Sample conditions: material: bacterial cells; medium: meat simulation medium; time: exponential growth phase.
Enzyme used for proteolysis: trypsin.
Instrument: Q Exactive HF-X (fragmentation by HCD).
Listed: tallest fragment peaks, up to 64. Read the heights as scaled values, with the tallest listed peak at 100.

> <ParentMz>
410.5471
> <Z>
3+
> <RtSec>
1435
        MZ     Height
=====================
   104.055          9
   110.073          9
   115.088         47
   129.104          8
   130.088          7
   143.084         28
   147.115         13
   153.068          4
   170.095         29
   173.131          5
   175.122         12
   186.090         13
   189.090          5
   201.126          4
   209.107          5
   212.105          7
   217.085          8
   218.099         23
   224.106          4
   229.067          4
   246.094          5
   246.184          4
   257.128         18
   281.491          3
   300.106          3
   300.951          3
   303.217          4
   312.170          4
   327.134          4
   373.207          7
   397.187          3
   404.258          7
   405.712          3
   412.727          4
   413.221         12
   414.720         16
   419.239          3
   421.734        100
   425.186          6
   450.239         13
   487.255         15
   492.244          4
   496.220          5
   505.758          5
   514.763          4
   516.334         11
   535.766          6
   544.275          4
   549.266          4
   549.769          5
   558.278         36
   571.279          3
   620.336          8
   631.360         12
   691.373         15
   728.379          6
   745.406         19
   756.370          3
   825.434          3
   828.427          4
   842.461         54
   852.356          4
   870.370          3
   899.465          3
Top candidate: AANMPNDNVKR
Assignment confidence: 99%
Modified residues: none | Molecular formula: C49H84N18O17S | Mass error: +17.2 ppm | Residues whose order the peaks leave open: N8-V9
Explained peaks:
- 175.122: y1
- 303.217: y2
- 516.334: y4
- 631.360: y5
- 745.406: y6
- 373.207: y6^2+
- 842.461: y7
- 421.734: y7^2+
- 487.255: y8^2+
- 544.275: y9^2+
- 143.084: b2
- 257.128: b3
- 728.379: y6-NH3
- 825.434: y7-NH3
- 412.727: y7-H2O^2+
- 413.221: y7-NH3^2+
- 535.766: y9-NH3^2+
- 571.279: y10-NH3^2+
- 115.088: a2
- 186.090: internal AN
- 212.105: internal PN
- 218.099: internal NM-CO
- 246.094: internal NM
- 327.134: internal PND
- 104.055: imm. M